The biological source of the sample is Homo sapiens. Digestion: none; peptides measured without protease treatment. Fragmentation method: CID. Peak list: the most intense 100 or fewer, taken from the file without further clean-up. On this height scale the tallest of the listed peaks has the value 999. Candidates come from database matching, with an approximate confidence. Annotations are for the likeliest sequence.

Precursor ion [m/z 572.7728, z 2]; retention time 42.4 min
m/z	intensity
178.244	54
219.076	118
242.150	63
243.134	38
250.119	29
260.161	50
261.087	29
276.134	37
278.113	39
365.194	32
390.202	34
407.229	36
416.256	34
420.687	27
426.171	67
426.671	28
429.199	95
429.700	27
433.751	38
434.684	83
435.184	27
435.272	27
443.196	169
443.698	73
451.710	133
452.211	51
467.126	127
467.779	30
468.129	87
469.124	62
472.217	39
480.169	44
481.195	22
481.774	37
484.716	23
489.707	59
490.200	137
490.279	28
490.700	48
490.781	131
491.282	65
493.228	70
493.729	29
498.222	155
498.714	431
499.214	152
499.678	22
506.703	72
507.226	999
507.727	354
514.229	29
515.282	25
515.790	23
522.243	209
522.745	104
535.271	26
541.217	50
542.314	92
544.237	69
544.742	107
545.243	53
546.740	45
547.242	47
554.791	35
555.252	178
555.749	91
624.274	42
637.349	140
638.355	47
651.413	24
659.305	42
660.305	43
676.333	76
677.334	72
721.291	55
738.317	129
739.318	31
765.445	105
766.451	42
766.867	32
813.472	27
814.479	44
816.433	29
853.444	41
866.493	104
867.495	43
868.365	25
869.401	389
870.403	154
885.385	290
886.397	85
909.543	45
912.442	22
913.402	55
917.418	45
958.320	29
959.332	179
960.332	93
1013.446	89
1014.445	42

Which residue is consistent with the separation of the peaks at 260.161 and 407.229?
Observed 147.068, residue mass 147.068, matched to phenylalanine (F).

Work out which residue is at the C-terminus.
It is leucine or isoleucine (L/I).

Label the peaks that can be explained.
242.150 = y2-H2O; 243.134 = y2-NH3; 260.161 = y2; 365.194 = b3; 390.202 = y3-NH3; 407.229 = y3; 434.684 = b8-NH3²⁺; 435.184 = b8-NH3²⁺ iso1; 443.196 = b8²⁺; 443.698 = b8²⁺ iso1; 498.222 = b9-H2O²⁺; 498.714 = b9-NH3²⁺; 499.214 = b9-NH3²⁺ iso1; 507.226 = b9²⁺; 507.727 = b9²⁺ iso1; 624.274 = b6; 721.291 = b7-NH3; 738.317 = b7; 739.318 = b7 iso1; 868.365 = b8-NH3; 885.385 = b8; 917.418 = y8; 1013.446 = b9; 1014.445 = b9 iso1

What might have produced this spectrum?
* NLHSGDNFQL, probability 0.99

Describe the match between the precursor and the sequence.
The theoretical value, m/z 572.7727, yields a relative error of +0.1 ppm.